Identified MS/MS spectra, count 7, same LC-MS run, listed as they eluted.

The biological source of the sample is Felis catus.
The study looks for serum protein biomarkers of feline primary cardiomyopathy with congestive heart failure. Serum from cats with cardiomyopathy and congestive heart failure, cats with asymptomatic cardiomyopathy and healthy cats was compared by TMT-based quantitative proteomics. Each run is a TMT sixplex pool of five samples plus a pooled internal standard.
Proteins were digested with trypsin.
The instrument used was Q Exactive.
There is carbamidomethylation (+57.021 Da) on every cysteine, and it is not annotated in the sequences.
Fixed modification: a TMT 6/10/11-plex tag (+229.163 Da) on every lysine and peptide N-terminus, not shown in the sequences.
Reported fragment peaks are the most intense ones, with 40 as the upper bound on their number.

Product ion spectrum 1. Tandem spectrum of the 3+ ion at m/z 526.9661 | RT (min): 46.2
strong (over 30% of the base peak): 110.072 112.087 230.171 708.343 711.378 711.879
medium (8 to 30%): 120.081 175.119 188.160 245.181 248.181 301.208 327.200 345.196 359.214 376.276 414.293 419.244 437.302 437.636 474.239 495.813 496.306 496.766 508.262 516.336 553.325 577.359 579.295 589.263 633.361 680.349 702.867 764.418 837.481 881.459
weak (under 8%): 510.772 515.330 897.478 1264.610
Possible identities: {"EDDKPCK": "99%"}
Theoretical neutral mass: 1577.8692 Da; Intensity explained: 27%
Fragment annotation:
| m/z | ion |
|---|---|
| 376.276 | y1 |
| 633.361 | y3 |
| 495.813 | y4 2+ |
| 553.325 | y5 2+ |
| 359.214 | b1 |
| 474.239 | b2 |
| 589.263 | b3 |
| 230.171 | cleaved tag |

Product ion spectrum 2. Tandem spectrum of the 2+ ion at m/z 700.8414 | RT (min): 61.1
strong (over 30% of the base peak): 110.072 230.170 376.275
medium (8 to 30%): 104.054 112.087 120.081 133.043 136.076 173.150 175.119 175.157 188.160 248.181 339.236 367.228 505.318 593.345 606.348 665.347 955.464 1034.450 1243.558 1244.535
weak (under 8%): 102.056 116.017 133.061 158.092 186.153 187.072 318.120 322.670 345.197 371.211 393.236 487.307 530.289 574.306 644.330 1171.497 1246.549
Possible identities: {"HYNAFGFCR": "98%"}
Theoretical neutral mass: 1399.6658 Da; Intensity explained: 53%
Fragment annotation:
| m/z | ion |
|---|---|
| 175.119 | y1 |
| 1034.450 | y8 |
| 367.228 | b1 |
| 530.289 | b2 |
| 644.330 | b3 |
| 158.092 | y1-NH3 |
| 318.120 | y2-NH3 |
| 339.236 | a1 |
| 110.072 | immonium H |
| 112.087 | immonium R-NH3 |
| 120.081 | immonium F |
| 133.043 | immonium C(cam) |
| 136.076 | immonium Y |
| 230.170 | cleaved tag |

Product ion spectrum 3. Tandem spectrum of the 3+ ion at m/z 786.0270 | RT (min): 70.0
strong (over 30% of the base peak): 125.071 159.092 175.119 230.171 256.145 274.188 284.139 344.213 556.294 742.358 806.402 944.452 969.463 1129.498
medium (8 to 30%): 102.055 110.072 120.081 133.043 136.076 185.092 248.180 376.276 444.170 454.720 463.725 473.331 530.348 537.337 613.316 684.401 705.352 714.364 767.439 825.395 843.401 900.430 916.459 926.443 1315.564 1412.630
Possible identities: {"NPDGETTPWCYTTNSEVR": "99%"}
Theoretical neutral mass: 2355.0640 Da; Intensity explained: 77%
Fragment annotation:
| m/z | ion |
|---|---|
| 175.119 | y1 |
| 274.188 | y2 |
| 705.352 | y6 |
| 806.402 | y7 |
| 969.463 | y8 |
| 1129.498 | y9 |
| 1315.564 | y10 |
| 1412.630 | y11 |
| 344.213 | b1 |
| 556.294 | b3 |
| 613.316 | b4 |
| 742.358 | b5 |
| 843.401 | b6 |
| 944.452 | b7 |
| 825.395 | b6-H2O |
| 926.443 | b7-H2O |
| 714.364 | a5 |
| 916.459 | a7 |
| 256.145 | PW-CO internal |
| 284.139 | PW internal |
| 444.170 | PWC internal |
| 102.055 | immonium E |
| 133.043 | immonium C(cam) |
| 136.076 | immonium Y |
| 159.092 | immonium W |
| 230.171 | cleaved tag |

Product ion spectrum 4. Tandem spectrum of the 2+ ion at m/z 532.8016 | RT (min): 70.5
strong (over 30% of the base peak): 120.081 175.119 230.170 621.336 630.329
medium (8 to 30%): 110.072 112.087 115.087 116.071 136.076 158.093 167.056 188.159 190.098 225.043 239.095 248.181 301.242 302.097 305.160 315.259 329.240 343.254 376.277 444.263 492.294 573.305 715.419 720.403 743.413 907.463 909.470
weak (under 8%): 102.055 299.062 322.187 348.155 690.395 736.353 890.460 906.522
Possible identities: {"VDEGLFR": "99%"}
Theoretical neutral mass: 1063.5865 Da; Intensity explained: 66%
Fragment annotation:
| m/z | ion |
|---|---|
| 175.119 | y1 |
| 322.187 | y2 |
| 492.294 | y4 |
| 621.336 | y5 |
| 736.353 | y6 |
| 329.240 | b1 |
| 444.263 | b2 |
| 573.305 | b3 |
| 630.329 | b4 |
| 743.413 | b5 |
| 158.093 | y1-NH3 |
| 305.160 | y2-NH3 |
| 301.242 | a1 |
| 715.419 | a5 |
| 302.097 | DEG internal |
| 102.055 | immonium E |
| 112.087 | immonium R-NH3 |
| 120.081 | immonium F |
| 230.170 | cleaved tag |

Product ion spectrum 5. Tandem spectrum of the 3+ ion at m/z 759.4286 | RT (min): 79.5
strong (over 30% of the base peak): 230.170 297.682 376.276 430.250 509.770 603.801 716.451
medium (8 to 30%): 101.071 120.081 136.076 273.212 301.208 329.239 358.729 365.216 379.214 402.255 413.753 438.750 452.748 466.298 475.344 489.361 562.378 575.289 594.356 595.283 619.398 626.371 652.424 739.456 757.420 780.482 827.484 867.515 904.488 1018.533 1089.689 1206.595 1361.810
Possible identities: {"VHQYFNMGLIQPGSVK": "99%"}
Theoretical neutral mass: 2275.2553 Da; Intensity explained: 79%
Fragment annotation:
| m/z | ion |
|---|---|
| 376.276 | y1 |
| 475.344 | y2 |
| 562.378 | y3 |
| 619.398 | y4 |
| 716.451 | y5 |
| 358.729 | y5 2+ |
| 329.239 | b1 |
| 466.298 | b2 |
| 594.356 | b3 |
| 297.682 | b3 2+ |
| 757.420 | b4 |
| 379.214 | b4 2+ |
| 904.488 | b5 |
| 452.748 | b5 2+ |
| 1018.533 | b6 |
| 509.770 | b6 2+ |
| 575.289 | b7 2+ |
| 1206.595 | b8 |
| 603.801 | b8 2+ |
| 827.484 | y6-NH3 |
| 413.753 | y6-H2O 2+ |
| 595.283 | b8-NH3 2+ |
| 101.071 | immonium Q |
| 120.081 | immonium F |
| 136.076 | immonium Y |
| 230.170 | cleaved tag |
Likely also present: AEPVIQYLK [z=2] - b2 430.250, y2 489.361, b4 626.371, y3 652.424, b5 739.456, y4 780.482, b6 867.515, y7 1089.689

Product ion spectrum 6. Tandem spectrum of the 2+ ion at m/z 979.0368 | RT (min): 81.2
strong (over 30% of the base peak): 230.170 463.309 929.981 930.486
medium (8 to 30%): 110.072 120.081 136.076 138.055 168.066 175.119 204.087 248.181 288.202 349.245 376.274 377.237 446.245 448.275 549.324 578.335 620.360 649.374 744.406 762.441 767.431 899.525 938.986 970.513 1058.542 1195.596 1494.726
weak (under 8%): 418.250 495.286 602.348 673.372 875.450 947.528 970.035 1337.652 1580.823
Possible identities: {"FATAFYQHLADSK": "99%"}
Theoretical neutral mass: 1956.0511 Da; Intensity explained: 70%
Fragment annotation:
| m/z | ion |
|---|---|
| 376.274 | y1 |
| 463.309 | y2 |
| 578.335 | y3 |
| 649.374 | y4 |
| 762.441 | y5 |
| 899.525 | y6 |
| 1580.823 | y12 |
| 377.237 | b1 |
| 448.275 | b2 |
| 549.324 | b3 |
| 620.360 | b4 |
| 767.431 | b5 |
| 930.486 | b6 |
| 1058.542 | b7 |
| 1195.596 | b8 |
| 602.348 | b4-H2O |
| 349.245 | a1 |
| 970.035 | precursor-H2O 2+ |
| 970.513 | precursor-NH3 2+ |
| 110.072 | immonium H |
| 120.081 | immonium F |
| 136.076 | immonium Y |
| 230.170 | cleaved tag |

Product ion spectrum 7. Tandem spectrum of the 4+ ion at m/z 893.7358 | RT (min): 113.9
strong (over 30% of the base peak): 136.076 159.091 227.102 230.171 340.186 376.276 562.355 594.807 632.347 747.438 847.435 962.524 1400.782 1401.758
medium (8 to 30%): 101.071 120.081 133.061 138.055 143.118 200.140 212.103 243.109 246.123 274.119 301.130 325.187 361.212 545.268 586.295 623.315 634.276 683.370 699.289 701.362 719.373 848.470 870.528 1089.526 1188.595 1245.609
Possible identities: {"DSLSSQNQVGILSLSWNIPELVNTGQWK": "90%"}
Theoretical neutral mass: 3570.9088 Da; Intensity explained: 68%
Fragment annotation:
| m/z | ion |
|---|---|
| 376.276 | y1 |
| 562.355 | y2 |
| 747.438 | y4 |
| 848.470 | y5 |
| 962.524 | y6 |
| 1400.782 | y10 |
| 632.347 | b4 |
| 719.373 | b5 |
| 847.435 | b6 |
| 1089.526 | b8 |
| 1188.595 | b9 |
| 1245.609 | b10 |
| 701.362 | b5-H2O |
| 227.102 | PE internal |
| 243.109 | QN internal |
| 246.123 | SW-CO internal |
| 274.119 | SW internal |
| 301.130 | WN internal |
| 325.187 | NIP internal |
| 340.186 | IPE internal |
| 101.071 | immonium Q |
| 159.091 | immonium W |
| 230.171 | cleaved tag |